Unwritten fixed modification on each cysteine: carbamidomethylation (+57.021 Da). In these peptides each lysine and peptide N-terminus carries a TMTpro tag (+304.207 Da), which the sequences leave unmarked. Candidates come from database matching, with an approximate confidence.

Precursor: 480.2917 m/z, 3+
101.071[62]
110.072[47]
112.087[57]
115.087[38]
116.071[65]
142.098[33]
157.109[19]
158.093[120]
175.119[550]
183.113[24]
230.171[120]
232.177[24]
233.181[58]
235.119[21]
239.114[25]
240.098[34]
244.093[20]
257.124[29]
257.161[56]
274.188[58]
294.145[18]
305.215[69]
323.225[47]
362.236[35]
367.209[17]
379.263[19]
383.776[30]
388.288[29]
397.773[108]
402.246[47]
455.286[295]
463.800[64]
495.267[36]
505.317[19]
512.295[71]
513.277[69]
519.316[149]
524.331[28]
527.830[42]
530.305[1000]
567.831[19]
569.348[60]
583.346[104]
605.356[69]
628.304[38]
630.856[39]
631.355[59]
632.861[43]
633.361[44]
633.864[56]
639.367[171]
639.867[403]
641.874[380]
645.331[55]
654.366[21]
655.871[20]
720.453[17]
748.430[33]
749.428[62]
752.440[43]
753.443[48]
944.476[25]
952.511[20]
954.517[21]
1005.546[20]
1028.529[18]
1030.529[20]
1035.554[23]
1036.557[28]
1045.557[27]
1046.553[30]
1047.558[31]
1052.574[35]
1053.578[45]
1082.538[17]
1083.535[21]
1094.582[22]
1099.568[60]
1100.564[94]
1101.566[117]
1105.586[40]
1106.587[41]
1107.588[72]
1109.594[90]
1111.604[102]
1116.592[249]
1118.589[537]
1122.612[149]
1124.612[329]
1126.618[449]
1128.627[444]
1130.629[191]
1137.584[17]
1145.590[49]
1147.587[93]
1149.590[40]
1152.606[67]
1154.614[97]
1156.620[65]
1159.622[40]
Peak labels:
175.119 y1
274.188 y2
402.246 y3
530.305 y4
645.331 y5
362.236 b1
397.773 b2^2+
455.286 b3^2+
519.316 b4^2+
583.346 b5^2+
157.109 y1-H2O
158.093 y1-NH3
257.161 y2-NH3
512.295 y4-H2O
513.277 y4-NH3
628.304 y5-NH3
101.071 immonium Q
112.087 immonium R-NH3
305.215 whole tag
Top hit: GKDQQVR
Estimated probability: 99%
Chemical formula: C49[13C]14H109N15[15N]4O18
Precursor mass error: -1.1 ppm
Explained intensity: 32%
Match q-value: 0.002
Protein: Branched-chain-amino-acid aminotransferase, mitochondrial (BCAT2, O15382)
Observed mass: 1437.853 Da
Order taken from the database: none

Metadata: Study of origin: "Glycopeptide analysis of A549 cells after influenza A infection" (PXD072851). Conditions of this sample: organism: Homo sapiens; influenza A virus; strain: A549; material: cells; fraction: F13. Proteolysis was carried out with trypsin. Fragmented by HCD.